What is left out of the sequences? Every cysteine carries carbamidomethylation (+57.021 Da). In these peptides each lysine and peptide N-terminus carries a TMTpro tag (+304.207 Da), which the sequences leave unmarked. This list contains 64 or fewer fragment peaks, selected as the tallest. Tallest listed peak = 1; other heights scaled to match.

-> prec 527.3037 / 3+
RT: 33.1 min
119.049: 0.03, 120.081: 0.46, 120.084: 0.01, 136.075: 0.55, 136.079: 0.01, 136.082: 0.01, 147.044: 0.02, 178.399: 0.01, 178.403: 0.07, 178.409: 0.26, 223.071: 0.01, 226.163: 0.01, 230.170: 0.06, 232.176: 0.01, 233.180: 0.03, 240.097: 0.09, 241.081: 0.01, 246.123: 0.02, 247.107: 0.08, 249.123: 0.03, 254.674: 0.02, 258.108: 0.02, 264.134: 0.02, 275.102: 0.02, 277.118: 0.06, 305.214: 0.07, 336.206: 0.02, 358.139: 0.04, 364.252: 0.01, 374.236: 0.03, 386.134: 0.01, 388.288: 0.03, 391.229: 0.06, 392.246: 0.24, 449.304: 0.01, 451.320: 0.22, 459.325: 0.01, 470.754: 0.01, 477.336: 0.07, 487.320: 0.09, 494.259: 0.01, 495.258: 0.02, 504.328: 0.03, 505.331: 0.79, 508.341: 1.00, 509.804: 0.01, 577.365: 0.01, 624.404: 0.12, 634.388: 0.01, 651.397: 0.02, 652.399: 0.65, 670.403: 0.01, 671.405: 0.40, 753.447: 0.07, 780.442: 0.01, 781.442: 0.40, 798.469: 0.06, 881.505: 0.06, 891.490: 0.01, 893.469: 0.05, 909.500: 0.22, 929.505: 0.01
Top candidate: SLFEQYGK
Posterior probability: 0.99
Alternatives: none
Chemical formula: C61[13C]14H116N12[15N]4O20 | Intensity explained: 83% | Bonds covered: 7 of 7 | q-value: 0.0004 | Neutral mass: 1578.889 Da | Stretches of unproven order: none
Ion assignments: y2 = 508.341 | b2 = 505.331 | b3 = 652.399 | immonium Y = 136.075 | immonium F = 120.081 | y3 = 671.405 | b4 = 781.442 | b1 = 392.246 | b5 = 909.500 | y1 = 451.320 | a3 = 624.404 | EQ-H2O internal = 240.097 | b2-H2O = 487.320 | a2 = 477.336 | a4 = 753.447 | whole tag = 305.214 | FE internal = 277.118 | a5 = 881.505 | FE-CO internal = 249.123 | EQ internal = 258.108 | y3^2+ = 336.206 | y2^2+ = 254.674 | y1^2+ = 226.163 | a1 = 364.252 | b5-H2O = 891.490 | b3-H2O = 634.388

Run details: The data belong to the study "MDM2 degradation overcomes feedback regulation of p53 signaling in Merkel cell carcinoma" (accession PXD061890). The material is from Homo sapiens. Enzymatic digestion was performed using trypsin. Spectra from Orbitrap Fusion Lumos, fragmentation method HCD.